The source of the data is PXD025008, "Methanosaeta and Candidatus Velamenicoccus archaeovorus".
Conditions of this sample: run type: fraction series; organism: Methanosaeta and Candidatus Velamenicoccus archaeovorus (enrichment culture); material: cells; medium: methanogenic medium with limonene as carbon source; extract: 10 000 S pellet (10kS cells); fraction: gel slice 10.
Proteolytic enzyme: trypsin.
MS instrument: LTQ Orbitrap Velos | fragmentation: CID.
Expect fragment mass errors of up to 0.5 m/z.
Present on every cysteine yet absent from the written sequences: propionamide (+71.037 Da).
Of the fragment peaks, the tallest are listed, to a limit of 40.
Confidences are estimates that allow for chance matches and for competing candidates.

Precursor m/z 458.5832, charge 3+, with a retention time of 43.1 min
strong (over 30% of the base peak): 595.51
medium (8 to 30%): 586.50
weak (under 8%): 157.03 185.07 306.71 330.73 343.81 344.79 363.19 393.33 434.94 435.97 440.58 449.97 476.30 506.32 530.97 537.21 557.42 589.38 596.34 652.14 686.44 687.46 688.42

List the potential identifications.
1. AIEDKMPLLSEK	99%

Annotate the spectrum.
185.07 [b2]; 343.81 [y6++]; 363.19 [y3]; 393.33 [b7++]; 434.94 [y11+++]; 449.97 [b8++]; 476.30 [y4]; 530.97 [y9++]; 586.50 [y10-H2O++]; 589.38 [y5]; 595.51 [y10++]; 652.14 [y11++]; 686.44 [y6]; 687.46 [y6 isotope]; 688.42 [b6]

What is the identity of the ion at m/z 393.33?
Ion b7++ is the peak at m/z 393.33: the first 7 residues (AIEDKMP), charge 2+.

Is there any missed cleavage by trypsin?
Uncut after K5; total 1.

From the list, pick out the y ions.
y3, y4, y5, y6, y9, y10 and y11.